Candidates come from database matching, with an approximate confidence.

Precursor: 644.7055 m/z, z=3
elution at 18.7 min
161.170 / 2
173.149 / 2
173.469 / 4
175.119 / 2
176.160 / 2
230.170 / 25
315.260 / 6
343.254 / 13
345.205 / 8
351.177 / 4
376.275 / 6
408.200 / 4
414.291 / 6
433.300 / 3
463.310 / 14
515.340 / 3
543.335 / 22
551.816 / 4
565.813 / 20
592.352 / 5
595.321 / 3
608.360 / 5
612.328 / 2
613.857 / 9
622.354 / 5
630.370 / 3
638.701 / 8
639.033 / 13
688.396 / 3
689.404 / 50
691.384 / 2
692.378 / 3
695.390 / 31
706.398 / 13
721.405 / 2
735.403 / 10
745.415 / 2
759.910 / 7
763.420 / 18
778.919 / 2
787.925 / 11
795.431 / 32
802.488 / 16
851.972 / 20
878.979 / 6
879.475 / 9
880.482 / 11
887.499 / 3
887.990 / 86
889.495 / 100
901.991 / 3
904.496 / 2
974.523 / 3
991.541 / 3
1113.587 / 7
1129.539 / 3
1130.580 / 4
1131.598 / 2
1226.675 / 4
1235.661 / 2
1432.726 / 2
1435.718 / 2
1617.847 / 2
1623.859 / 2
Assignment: (+229.16)-LAEYGPNRLPESK(+229.16) (confident, 99%)
Elemental formula: C81[13C]8H144N20[15N]2O25
Precursor error: +3.3 ppm
Explained intensity: 53%
Backbone bonds with an ion: 11 of 12
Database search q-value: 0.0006
Protein's organism: Chlamydomonas reinhardtii
Precursor neutral mass: 1931.095 Da
Fragment ions:
161.170 / 2 unknown
173.149 / 2 unknown
173.469 / 4 unknown
175.119 / 2 unknown
176.160 / 2 unknown
230.170 / 25 cleaved tag
315.260 / 6 a1
343.254 / 13 b1
345.205 / 8 y4++
351.177 / 4 unknown
376.275 / 6 y1
408.200 / 4 unknown
414.291 / 6 b2
433.300 / 3 unknown
463.310 / 14 y2
515.340 / 3 a3
543.335 / 22 b3
551.816 / 4 unknown
565.813 / 20 b8++
592.352 / 5 y3
595.321 / 3 unknown
608.360 / 5 unknown
612.328 / 2 unknown
613.857 / 9 y9++
622.354 / 5 b9++
630.370 / 3 unknown
638.701 / 8 prec-H2O+++
639.033 / 13 prec-NH3+++
688.396 / 3 unknown
689.404 / 50 y4
691.384 / 2 unknown
692.378 / 3 unknown
695.390 / 31 y10++
706.398 / 13 b4
721.405 / 2 unknown
735.403 / 10 b11++
745.415 / 2 b5-H2O
759.910 / 7 y11++
763.420 / 18 b5
778.919 / 2 b12++
787.925 / 11 unknown
795.431 / 32 y12++
802.488 / 16 y5
851.972 / 20 unknown
878.979 / 6 unknown
879.475 / 9 unknown
880.482 / 11 unknown
887.499 / 3 unknown
887.990 / 86 unknown
889.495 / 100 unknown
901.991 / 3 unknown
904.496 / 2 unknown
974.523 / 3 b7
991.541 / 3 unknown
1113.587 / 7 b8-NH3
1129.539 / 3 unknown
1130.580 / 4 unknown
1131.598 / 2 unknown
1226.675 / 4 b9-NH3
1235.661 / 2 unknown
1432.726 / 2 unknown
1435.718 / 2 unknown
1617.847 / 2 unknown
1623.859 / 2 unknown

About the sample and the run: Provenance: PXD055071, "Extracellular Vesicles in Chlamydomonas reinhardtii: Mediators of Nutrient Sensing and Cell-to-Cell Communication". Source organism: Chlamydomonas reinhardtii. Sample conditions: material: extracellular vesicles from culture medium. The proteins underwent trypsin digestion. Data were collected with HCD fragmentation on Orbitrap Fusion.